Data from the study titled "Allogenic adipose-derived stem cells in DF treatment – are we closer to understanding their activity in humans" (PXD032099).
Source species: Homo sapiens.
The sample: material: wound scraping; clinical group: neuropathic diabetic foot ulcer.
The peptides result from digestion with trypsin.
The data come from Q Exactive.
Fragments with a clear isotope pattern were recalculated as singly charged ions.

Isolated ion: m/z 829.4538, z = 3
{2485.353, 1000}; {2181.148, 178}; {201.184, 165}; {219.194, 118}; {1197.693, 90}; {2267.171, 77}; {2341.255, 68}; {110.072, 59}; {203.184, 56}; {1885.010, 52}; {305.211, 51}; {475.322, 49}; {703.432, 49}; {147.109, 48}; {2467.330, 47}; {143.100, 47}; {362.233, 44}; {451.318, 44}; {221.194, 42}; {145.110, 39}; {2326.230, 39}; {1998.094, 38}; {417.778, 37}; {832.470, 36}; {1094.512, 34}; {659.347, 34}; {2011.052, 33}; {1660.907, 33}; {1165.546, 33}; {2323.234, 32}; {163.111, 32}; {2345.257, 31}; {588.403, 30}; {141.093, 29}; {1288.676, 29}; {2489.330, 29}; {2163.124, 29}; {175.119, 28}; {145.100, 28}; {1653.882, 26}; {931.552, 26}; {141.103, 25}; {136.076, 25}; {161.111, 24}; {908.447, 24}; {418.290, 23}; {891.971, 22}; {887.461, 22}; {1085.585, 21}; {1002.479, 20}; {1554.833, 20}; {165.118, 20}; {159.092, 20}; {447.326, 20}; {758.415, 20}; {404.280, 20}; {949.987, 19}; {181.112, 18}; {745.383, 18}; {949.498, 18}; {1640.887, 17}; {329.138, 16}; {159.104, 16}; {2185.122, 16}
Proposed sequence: (itraq8)-GLIDEVNQDFTN(deam)RINK(itraq8) at M+1 (75%); (itraq8)-GLIDEVNQDFTNRIN(deam)K(itraq8) at M+1 (5%)
Protein match: Fibrinogen alpha chain (FGA, P02671)
Protein's organism: Homo sapiens
Fragment annotation (best match):
precursor: 2485.353
y7: 1197.693
b2: 475.322
b4: 703.432
b1: 362.233
y1: 451.318
y4²⁺: 417.778
b5: 832.470
y14: 2011.052
b3: 588.403
b9: 1288.676
y11: 1653.882
b6: 931.552
y12²⁺: 891.971
y10: 1554.833
a2: 447.326
y13²⁺: 949.498